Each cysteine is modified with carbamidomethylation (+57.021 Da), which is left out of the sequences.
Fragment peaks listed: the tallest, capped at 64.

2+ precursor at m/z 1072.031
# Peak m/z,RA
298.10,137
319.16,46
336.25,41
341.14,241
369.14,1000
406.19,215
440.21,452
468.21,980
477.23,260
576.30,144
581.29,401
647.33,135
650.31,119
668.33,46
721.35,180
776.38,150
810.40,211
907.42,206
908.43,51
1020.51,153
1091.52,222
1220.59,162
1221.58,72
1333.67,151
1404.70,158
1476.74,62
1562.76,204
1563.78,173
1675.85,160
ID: (-17.03)-QADAVLSAALEAIMEAVASGDK
Match confidence: near certain
Mods: cyclisation to pyroglutamate on the N-terminus
Formula: C91H151N23O34S
Backbone bonds with an ion: 17 of 21
Precursor neutral mass: 2142.047 Da
Order not fixed by the main ion series: Q1-D3, G20-K22
Assigned peaks: 298.10 is b_3 | 319.16 is y_3 | 341.14 is a_4 | 369.14 is b_4 | 406.19 is y_4 | 440.21 is a_5 | 468.21 is b_5 | 477.23 is y_5 | 576.30 is y_6 | 581.29 is b_6 | 647.33 is y_7 | 650.31 is b_7-H2O | 668.33 is b_7 | 721.35 is b_8-H2O | 776.38 is y_8 | 810.40 is b_9 | 907.42 is y_9 | 1020.51 is y_10 | 1091.52 is y_11 | 1220.59 is y_12 | 1333.67 is y_13 | 1404.70 is y_14 | 1562.76 is y_16 | 1675.85 is y_17

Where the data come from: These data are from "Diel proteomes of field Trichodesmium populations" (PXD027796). Conditions of this sample: organism: Trichodesmium; material: colonies of mixed morphology; setting: open ocean surface, subtropical Atlantic; extract: SDS protein extract, tryptic digest. Proteins were digested with trypsin. Mass spectrometer: Q Exactive HF.